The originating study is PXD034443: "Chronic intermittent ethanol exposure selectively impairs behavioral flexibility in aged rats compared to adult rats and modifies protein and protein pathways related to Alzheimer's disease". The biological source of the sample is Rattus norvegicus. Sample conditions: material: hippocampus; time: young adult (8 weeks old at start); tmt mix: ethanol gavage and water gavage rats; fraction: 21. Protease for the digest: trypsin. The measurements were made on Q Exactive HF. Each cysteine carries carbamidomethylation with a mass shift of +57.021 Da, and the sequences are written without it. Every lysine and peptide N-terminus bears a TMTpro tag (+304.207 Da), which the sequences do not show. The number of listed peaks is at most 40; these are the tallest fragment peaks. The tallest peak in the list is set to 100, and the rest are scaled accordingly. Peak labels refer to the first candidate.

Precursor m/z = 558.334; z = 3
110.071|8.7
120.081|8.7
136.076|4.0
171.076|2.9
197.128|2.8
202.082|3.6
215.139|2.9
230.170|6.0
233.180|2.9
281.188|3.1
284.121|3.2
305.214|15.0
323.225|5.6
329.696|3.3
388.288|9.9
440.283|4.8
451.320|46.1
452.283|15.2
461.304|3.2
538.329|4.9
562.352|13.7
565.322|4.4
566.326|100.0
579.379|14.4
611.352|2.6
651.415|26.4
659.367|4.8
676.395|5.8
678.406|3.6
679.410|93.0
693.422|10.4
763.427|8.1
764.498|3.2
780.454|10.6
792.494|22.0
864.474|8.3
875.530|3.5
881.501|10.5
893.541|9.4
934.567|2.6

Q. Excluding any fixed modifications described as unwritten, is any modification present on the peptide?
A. No reportable modification.

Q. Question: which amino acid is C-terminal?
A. Lysine, written K.

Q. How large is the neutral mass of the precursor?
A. The expression (m/z − 1.00728) × 3 evaluates to 1671.980 Da.

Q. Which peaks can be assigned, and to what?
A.
  120.08 imm F
  197.13 int. LT-H2O
  202.08 int. SN
  215.14 int. LT
  305.21 cleaved tag
  451.32 y1
  452.28 b1
  538.33 a2
  562.35 y2-NH3
  566.33 b2
  579.38 y2
  651.42 a3
  676.40 y3-NH3
  679.41 b3
  693.42 y3
  763.43 y4-NH3
  764.50 a4
  780.45 y4
  792.49 b4
  864.47 y5-NH3
  875.53 b5-H2O
  881.50 y5
  893.54 b5

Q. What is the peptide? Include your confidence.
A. {"FNILTSNQK": "almost certain, 99%"}